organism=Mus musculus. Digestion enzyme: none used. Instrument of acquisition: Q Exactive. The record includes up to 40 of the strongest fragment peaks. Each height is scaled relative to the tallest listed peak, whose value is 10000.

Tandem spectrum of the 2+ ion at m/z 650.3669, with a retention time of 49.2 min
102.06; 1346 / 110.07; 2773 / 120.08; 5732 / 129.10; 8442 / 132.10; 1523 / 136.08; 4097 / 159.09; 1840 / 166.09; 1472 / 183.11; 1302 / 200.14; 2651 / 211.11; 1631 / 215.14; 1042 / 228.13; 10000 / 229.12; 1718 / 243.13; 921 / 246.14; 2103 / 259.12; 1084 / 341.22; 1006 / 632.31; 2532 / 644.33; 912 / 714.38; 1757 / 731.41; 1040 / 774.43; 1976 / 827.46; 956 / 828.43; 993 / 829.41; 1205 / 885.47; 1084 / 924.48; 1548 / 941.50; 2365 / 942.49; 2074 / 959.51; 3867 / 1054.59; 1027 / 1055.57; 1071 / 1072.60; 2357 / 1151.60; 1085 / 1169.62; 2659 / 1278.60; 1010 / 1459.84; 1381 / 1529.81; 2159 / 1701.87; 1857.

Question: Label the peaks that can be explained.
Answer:
- 132.10: y1
- 246.14: y2
- 774.43: y7
- 959.51: y9
- 1072.60: y10
- 228.13: b2
- 341.22: b3
- 941.50: b9
- 1054.59: b10
- 229.12: y2-NH3
- 885.47: y8-NH3
- 942.49: y9-NH3
- 1055.57: y10-NH3
- 1169.62: y11-NH3
- 211.11: b2-NH3
- 924.48: b9-NH3
- 1151.60: b11-NH3
- 200.14: a2
- 215.14: int TL
- 102.06: imm(E)

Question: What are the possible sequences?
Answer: INLGQGKETLNL
Est. probability: 99%

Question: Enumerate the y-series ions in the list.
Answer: y1, y2, y7, y9 and y10.

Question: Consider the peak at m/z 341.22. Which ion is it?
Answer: Peak m/z 341.22 -> b3: the first 3 residues (INL), charge 1+.

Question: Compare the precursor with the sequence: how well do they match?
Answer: -0.1 ppm, based on a calculated m/z of 650.3670.

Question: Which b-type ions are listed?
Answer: b2, b3, b9 and b10.